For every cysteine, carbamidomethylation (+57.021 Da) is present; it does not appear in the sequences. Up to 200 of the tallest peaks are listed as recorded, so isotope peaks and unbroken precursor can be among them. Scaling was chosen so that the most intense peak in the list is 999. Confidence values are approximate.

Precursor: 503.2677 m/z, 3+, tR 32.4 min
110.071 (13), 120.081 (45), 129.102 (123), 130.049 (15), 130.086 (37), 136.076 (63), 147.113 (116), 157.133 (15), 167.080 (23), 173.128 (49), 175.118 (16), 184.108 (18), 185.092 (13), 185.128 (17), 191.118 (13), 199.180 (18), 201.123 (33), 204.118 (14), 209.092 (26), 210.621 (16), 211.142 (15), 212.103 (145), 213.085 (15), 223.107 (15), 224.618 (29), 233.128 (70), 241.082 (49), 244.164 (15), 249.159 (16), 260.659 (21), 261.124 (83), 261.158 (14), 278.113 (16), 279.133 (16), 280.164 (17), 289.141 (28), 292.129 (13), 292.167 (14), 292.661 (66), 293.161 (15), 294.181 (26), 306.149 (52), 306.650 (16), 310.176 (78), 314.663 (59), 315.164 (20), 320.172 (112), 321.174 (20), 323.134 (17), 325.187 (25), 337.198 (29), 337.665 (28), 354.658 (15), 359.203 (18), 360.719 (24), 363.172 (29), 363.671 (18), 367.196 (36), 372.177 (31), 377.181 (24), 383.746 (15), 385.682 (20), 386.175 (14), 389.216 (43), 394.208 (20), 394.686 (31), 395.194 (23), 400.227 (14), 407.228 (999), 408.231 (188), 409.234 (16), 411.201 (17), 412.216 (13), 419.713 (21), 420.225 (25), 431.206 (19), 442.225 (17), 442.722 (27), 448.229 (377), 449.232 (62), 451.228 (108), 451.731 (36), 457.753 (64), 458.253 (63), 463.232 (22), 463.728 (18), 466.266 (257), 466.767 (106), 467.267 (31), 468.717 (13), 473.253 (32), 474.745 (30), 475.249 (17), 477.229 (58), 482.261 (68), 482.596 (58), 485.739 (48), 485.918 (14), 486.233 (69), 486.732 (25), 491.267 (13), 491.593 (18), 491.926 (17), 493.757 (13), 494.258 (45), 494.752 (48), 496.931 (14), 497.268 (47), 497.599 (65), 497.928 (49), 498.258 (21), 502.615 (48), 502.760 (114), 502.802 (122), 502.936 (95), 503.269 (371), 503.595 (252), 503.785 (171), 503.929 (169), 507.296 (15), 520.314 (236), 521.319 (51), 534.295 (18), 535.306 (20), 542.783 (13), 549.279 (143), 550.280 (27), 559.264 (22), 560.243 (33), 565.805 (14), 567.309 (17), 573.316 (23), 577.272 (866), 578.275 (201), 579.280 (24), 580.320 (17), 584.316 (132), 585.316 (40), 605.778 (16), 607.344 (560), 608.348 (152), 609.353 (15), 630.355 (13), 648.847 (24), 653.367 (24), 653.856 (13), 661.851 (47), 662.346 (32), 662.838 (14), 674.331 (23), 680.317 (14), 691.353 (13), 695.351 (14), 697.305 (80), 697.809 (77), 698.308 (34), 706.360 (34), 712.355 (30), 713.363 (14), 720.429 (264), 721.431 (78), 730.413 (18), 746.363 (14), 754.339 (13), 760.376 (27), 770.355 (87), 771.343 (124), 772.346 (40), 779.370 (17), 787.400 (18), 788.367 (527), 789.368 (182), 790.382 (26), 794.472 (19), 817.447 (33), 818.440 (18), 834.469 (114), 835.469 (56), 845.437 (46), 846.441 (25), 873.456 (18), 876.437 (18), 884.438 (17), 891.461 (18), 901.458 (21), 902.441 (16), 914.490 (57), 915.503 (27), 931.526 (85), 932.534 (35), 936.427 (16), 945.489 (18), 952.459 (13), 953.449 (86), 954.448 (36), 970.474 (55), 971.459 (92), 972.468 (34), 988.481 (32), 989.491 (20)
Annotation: [(147.11, "y1"), (310.18, "y2"), (407.23, "y3"), (204.12, "y3 2+"), (520.31, "y4"), (260.66, "y4 2+"), (607.34, "y5"), (720.43, "y6"), (360.72, "y6 2+"), (834.47, "y7"), (931.53, "y8"), (466.27, "y8 2+"), (320.17, "b2"), (448.23, "b3"), (224.62, "b3 2+"), (577.27, "b4"), (289.14, "b4 2+"), (674.33, "b5"), (337.67, "b5 2+"), (788.37, "b6"), (394.69, "b6 2+"), (901.46, "b7"), (451.23, "b7 2+"), (988.48, "b8"), (494.75, "b8 2+"), (129.10, "y1-H2O"), (130.09, "y1-NH3"), (292.17, "y2-H2O"), (389.22, "y3-H2O"), (817.45, "y7-NH3"), (914.49, "y8-NH3"), (457.75, "y8-NH3 2+"), (431.21, "b3-NH3"), (559.26, "b4-H2O"), (560.24, "b4-NH3"), (770.36, "b6-H2O"), (771.34, "b6-NH3"), (385.68, "b6-H2O 2+"), (386.18, "b6-NH3 2+"), (884.44, "b7-NH3"), (442.23, "b7-H2O 2+"), (442.72, "b7-NH3 2+"), (970.47, "b8-H2O"), (971.46, "b8-NH3"), (485.74, "b8-H2O 2+"), (486.23, "b8-NH3 2+"), (549.28, "a4"), (760.38, "a6"), (873.46, "a7"), (497.27, "parent-H2O 3+"), (497.60, "parent-NH3 3+"), (503.27, "parent 3+"), (173.13, "int LS-CO"), (184.11, "int PN-CO"), (201.12, "int LS"), (211.14, "int IP"), (212.10, "int PN"), (233.13, "int PY-CO"), (261.12, "int PY"), (292.13, "int YQ"), (315.16, "int NLS"), (325.19, "int PNL"), (412.22, "int PNLS"), (136.08, "Y immonium"), (261.16, "y4 2+ isotope"), (321.17, "b2 isotope"), (408.23, "y3 isotope"), (409.23, "y3 2nd isotope"), (449.23, "b3 isotope"), (451.73, "b7 2+ isotope"), (458.25, "y8-NH3 2+ isotope"), (466.77, "y8 2+ isotope"), (467.27, "y8 2+ 2nd isotope"), (486.73, "b8-NH3 2+ isotope"), (521.32, "y4 isotope"), (550.28, "a4 isotope"), (578.28, "b4 isotope"), (579.28, "b4 2nd isotope"), (608.35, "y5 isotope"), (609.35, "y5 2nd isotope"), (721.43, "y6 isotope"), (772.35, "b6-NH3 isotope"), (789.37, "b6 isotope"), (835.47, "y7 isotope"), (932.53, "y8 isotope"), (972.47, "b8-NH3 isotope"), (989.49, "b8 isotope")]
Rank 1: RYQEPNLSIPYK
Confidence in the match: 99%
Modifications: none
Chemical formula: C69H106N18O20
Monoisotopic mass: 1506.7831 Da
Error: -1.2 ppm
Intensity explained: 70%
Order not fixed by the main ion series: R1-Y2

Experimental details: Recorded for this sample: run type: standard. Peptides were fragmented with HCD. The peptides are synthetic standards.